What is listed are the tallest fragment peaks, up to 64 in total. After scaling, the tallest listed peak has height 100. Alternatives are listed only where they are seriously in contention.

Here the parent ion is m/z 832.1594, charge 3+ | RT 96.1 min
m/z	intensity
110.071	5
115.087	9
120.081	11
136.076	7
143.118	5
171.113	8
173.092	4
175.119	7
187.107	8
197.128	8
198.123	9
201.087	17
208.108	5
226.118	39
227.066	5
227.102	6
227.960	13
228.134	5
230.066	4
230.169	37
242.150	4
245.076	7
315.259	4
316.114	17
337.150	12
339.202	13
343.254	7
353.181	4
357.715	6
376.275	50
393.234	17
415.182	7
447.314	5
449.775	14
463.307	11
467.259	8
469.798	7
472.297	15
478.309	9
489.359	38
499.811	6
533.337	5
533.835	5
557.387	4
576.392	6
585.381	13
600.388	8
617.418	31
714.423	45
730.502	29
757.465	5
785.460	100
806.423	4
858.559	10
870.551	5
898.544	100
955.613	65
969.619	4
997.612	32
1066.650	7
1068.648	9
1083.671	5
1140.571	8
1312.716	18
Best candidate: [TMT6plex]-LEIEALVAEDVQPQLQLK[TMT6plex] (99%)
Modifications: a TMT 6/10/11-plex tag on the N-terminus and a TMT 6/10/11-plex tag on K18
Chemical formula: C107[13C]8H194N24[15N]2O34
Theoretical neutral mass: 2493.4460 Da
Mass error: +4.2 ppm
Share of listed intensity explained: 81%
Protein match: Tripeptidyl-peptidase 2 (TppII, Q9V6K1)
Protein positions: 888-905
Organism: Drosophila melanogaster
Measured neutral mass: 2493.456 Da
Peak labels: 785.460 -> b(5) | 898.544 -> b(6) | 955.613 -> y(6) | 376.275 -> y(1) | 714.423 -> b(4) | 226.118 -> internal-QP | 489.359 -> y(2) | 230.169 -> whole tag | 997.612 -> b(7) | 617.418 -> y(3) | 730.502 -> y(4) | 1312.716 -> b(10) | 201.087 -> internal-EA | 316.114 -> internal-AED | 472.297 -> b(2) | 339.202 -> internal-PQL | 585.381 -> b(3) | 858.559 -> y(5) | 1068.648 -> b(8) | 198.123 -> internal-QP-CO | 478.309 -> y(6)²⁺ | 600.388 -> y(3)-NH3 | 171.113 -> internal-VA | 467.259 -> internal-QPQL | 343.254 -> b(1) | 415.182 -> internal-VAED | 469.798 -> y(6)-NH3²⁺ | 245.076 -> internal-ED | 1066.650 -> y(7)-NH3 | 143.118 -> internal-VA-CO | 757.465 -> a(5) | 1083.671 -> y(7) | 870.551 -> a(6) | 227.066 -> internal-ED-H2O | 228.134 -> internal-VQ | 242.150 -> internal-QL | 969.619 -> a(7) | 173.092 -> internal-EA-CO | 315.259 -> a(1) | 557.387 -> a(3)

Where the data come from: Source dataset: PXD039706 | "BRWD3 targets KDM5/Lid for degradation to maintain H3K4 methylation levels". The sample was sourced from Drosophila melanogaster. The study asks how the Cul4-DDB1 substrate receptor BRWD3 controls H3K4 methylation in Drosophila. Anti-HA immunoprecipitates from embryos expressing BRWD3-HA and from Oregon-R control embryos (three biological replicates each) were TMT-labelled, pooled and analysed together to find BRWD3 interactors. Conditions of this sample: material: embryos; time: 18-24 h after egg laying; extract: anti-HA immunoprecipitation; mixed conditions: BRWD3-HA IP and Oregon-R control IP, 3 replicates each. Protease for the digest: trypsin. Instrument used: Orbitrap Fusion. Fragmentation used: HCD.